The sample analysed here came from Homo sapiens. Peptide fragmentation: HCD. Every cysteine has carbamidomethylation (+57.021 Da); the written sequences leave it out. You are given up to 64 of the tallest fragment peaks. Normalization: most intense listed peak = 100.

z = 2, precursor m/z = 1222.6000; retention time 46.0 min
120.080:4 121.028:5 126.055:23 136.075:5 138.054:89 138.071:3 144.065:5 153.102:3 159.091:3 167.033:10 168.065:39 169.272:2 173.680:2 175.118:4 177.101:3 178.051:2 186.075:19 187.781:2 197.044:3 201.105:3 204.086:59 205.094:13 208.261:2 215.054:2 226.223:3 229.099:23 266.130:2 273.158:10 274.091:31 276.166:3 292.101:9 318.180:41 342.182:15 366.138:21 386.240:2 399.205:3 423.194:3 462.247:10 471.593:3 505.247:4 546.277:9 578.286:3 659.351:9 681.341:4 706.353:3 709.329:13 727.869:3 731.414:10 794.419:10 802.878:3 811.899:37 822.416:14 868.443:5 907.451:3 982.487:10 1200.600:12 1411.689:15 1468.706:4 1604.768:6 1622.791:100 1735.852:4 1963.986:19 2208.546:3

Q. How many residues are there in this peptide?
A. Its length is 24 residues.

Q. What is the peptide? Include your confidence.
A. GFIYPMLPGGPGGPGAEDVAVWTR [0.90]

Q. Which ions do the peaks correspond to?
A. 120.080 immonium F, 136.075 immonium Y, 159.091 immonium W, 175.118 y_1, 177.101 a_2, 201.105 internal PM-CO, 205.094 b_2, 229.099 internal PM, 276.166 y_2, 318.180 b_3, 342.182 internal PML, 399.205 internal MLPG, 423.194 internal PGGPGG, 462.247 y_3, 505.247 internal IYPM, 578.286 b_5, 681.341 a_6, 706.353 y_14²⁺, 709.329 b_6, 731.414 y_6, 794.419 a_7, 802.878 y_17-H2O²⁺, 811.899 y_17²⁺, 822.416 b_7, 868.443 y_18²⁺, 982.487 y_20²⁺, 1200.600 y_11, 1411.689 y_14, 1468.706 y_15, 1604.768 y_17-H2O, 1622.791 y_17, 1735.852 y_18, 1963.986 y_20

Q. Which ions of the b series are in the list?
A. b2, b3, b5, b6 and b7.

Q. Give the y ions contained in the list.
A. y1, y2, y3, y6, y11, y14, y15, y17, y18 and y20.

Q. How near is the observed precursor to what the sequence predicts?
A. m/z (calc) = 1222.6070; error = -5.7 ppm.